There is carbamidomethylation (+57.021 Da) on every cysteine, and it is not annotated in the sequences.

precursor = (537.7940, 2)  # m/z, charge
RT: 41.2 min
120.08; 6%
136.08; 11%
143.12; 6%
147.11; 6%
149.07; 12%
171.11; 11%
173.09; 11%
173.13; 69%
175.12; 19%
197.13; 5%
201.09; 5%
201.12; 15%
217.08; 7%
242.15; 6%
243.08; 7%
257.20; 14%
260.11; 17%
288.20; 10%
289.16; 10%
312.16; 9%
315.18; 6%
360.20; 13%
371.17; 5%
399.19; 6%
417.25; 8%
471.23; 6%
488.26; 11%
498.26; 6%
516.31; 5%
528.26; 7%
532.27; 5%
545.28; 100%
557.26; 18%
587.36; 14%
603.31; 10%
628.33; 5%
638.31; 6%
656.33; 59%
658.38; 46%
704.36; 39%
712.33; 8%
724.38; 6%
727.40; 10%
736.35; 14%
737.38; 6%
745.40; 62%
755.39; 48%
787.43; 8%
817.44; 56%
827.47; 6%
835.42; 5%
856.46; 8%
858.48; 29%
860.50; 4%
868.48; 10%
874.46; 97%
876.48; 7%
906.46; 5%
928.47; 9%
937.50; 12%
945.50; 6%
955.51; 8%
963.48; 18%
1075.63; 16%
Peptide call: SISEAAEVLR
Certainty: secure
Not ruled out: none found
Modified residues: none
Monoisotopic mass: 1073.5717 Da
Error: +1.6 ppm
Intensity explained: 23%
Bond coverage: 6 of 9
Observed mass: 1073.573 Da
Peaks accounted for: 173.13 [a2] | 175.12 [y1] | 201.12 [b2] | 288.20 [y2] | 399.19 [b4-H2O] | 516.31 [y4] | 587.36 [y5] | 787.43 [y7] | 856.46 [y8-H2O] | 874.46 [y8]
Further peaks fit a co-eluting peptide: KESPDVVLSIGQAGGR, 3+, precursor 538.29. Ions: 289.16 [y3] | 360.20 [y4] | 488.26 [y5] | 545.28 [y6] | 557.26 [b5] | 656.33 [b6] | 745.40 [y8] | 755.39 [b7] | 858.48 [y9] | 868.48 [b8] | 955.51 [b9]

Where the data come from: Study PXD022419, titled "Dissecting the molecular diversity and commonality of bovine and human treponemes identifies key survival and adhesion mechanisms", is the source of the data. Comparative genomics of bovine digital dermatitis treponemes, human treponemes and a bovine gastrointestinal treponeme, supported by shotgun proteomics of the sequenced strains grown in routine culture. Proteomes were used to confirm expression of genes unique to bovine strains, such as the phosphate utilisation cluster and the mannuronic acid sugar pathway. Sample details: organism: Treponema phagedenis; material: cell pellet. enzyme=trypsin. Data were collected on Q Exactive.